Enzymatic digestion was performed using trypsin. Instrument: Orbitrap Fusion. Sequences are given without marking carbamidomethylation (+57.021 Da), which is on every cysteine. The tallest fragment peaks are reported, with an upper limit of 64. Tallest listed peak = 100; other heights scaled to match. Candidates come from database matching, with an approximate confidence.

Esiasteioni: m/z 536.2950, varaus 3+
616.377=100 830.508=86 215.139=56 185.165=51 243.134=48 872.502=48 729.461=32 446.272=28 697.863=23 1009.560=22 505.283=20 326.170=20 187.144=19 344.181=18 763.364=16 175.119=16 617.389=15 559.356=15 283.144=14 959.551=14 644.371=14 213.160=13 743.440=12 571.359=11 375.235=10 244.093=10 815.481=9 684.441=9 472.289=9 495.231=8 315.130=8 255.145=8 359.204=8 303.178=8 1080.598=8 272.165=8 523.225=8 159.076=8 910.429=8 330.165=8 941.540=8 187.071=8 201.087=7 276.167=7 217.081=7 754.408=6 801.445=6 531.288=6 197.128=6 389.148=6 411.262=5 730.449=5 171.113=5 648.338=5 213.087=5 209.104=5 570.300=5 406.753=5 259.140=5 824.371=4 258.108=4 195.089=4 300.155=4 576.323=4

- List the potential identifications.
  VLGGEAAHGMIVLSPR
Posterior probability: 0.99

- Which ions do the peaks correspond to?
  185.165 is a(2), 872.502 is y(8), 697.863 is y(14) 2+, 1009.560 is y(9), 505.283 is y(9) 2+, 175.119 is y(1), 213.160 is b(2), 571.359 is y(5), 244.093 is internal GGE, 815.481 is y(7), 684.441 is y(6), 472.289 is y(4), 315.130 is internal GGEA, 255.145 is y(2)-NH3, 359.204 is y(3), 1080.598 is y(10), 754.408 is y(15) 2+, 258.108 is internal GEA, 576.323 is y(11) 2+
Likely co-fragmented peptide: LETLGLAVTR (2+), giving 243.134 is b(2), 276.167 is y(2), 344.181 is b(3), 375.235 is y(3), 446.272 is y(4), 559.356 is y(5), 616.377 is y(6), 729.461 is y(7), 830.508 is y(8), 959.551 is y(9)